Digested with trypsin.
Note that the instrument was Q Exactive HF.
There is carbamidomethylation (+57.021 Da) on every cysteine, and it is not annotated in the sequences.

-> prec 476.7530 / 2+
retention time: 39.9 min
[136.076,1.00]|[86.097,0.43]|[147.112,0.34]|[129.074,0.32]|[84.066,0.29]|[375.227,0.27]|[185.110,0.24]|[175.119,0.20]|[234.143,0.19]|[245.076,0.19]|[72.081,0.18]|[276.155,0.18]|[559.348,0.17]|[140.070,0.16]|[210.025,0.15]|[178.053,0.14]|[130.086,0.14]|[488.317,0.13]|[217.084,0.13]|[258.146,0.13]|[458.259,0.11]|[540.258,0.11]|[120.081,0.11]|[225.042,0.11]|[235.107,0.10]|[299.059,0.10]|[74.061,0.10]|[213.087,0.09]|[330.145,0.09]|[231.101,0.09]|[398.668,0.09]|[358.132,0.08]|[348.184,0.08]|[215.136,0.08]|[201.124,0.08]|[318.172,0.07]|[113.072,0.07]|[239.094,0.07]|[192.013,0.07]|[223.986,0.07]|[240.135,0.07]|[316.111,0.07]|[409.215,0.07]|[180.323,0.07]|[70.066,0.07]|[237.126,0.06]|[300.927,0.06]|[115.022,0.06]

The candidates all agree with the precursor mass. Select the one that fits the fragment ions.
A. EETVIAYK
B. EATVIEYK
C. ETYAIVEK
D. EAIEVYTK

C, peptide ETYAIVEK. b and y ions with a match: 1 for A, 1 for B, 6 for C and 1 for D.

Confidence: 99%
Peak annotations: 147.112 [y1 +K], 276.155 [y2 +E], 375.227 [y3 +V], 488.317 [y4 +I], 559.348 [y5 +A], 231.101 [b2 +ET], 130.086 [y1-NH3], 258.146 [y2-H2O], 213.087 [b2-H2O], 72.081 [imm V], 74.061 [imm T], 86.097 [imm L/I], 136.076 [imm Y]